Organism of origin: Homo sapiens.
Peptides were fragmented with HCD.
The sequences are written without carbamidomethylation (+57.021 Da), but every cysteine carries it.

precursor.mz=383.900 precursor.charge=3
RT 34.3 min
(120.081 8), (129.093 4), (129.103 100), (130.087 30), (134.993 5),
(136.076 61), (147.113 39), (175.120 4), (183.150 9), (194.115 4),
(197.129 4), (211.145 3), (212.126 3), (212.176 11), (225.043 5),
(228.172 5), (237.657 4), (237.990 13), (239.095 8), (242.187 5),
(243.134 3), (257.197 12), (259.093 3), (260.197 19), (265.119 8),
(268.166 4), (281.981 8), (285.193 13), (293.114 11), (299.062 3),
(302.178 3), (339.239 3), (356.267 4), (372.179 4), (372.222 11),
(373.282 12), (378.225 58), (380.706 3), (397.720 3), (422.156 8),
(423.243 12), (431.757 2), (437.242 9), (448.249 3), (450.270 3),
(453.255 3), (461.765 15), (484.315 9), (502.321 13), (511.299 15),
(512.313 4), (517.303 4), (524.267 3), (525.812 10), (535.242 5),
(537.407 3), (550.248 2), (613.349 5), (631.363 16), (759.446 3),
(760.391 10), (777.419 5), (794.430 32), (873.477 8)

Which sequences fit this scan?
KVKYEELLK
Posterior probability: 99%

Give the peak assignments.
ion	m/z
y(1)-H2O	129.10
imm(Y)	136.08
parent-NH3 3+	378.23
y(1)	147.11
y(6)	794.43
y(1)-NH3	130.09
y(2)	260.20
y(5)	631.36
y(7) 2+	461.77
y(8) 2+	511.30
y(4)	502.32
y(3)	373.28
int. YE	293.11
b(6)-NH3	760.39
y(4)-H2O	484.32
b(7)-NH3 2+	437.24
int. YEE	422.16
b(7)-NH3	873.48
int. YE-CO	265.12
y(5)-H2O	613.35
b(2)	228.17
b(6)	777.42
int. YEEL	535.24
y(2)-H2O	242.19
b(3)	356.27
int. EEL	372.18
int. EL	243.13
y(7)-NH3 2+	453.26
int. EE	259.09
y(6) 2+	397.72
b(3)-NH3	339.24
b(2)-NH3	211.15
int. KYEE	550.25

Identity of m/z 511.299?
The ion observed at m/z 511.299 is y(8) 2+. It represents the last 8 residues (VKYEELLK), charge 2+.